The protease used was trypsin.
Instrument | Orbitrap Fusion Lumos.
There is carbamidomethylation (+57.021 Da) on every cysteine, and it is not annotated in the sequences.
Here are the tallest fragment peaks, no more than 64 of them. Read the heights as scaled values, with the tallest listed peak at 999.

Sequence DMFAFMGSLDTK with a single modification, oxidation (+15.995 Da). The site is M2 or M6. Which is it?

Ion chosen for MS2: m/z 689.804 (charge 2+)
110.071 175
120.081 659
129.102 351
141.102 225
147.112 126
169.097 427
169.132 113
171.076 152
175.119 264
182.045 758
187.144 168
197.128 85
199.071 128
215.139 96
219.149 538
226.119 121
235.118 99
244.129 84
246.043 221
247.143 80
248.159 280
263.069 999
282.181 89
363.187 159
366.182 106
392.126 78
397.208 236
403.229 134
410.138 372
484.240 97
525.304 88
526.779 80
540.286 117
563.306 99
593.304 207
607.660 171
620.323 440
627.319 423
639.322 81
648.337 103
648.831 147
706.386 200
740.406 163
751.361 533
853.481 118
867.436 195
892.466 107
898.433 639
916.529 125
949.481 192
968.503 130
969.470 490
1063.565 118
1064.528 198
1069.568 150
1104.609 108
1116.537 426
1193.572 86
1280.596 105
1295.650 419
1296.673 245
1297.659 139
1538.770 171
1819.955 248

The assignment to M2 agrees with b2 at 263.069, y7 at 751.361 and y8 at 898.433, while the assignment to M6 does not. The peptide is DM[Oxidation]FAFMGSLDTK, with the modification on M2.

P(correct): 99%
Matched peaks: b2 (263.069), imm. F (120.081), y8 (898.433), y7 (751.361), y9 (969.470), y6 (620.323), y10 (1116.537), b3 (410.138), y1-H2O (129.102), y2 (248.159), y3 (363.187), b2-CH4SO (199.071), y1 (147.112), int. FAF (366.182), y5 (563.306), b3-H2O (392.126)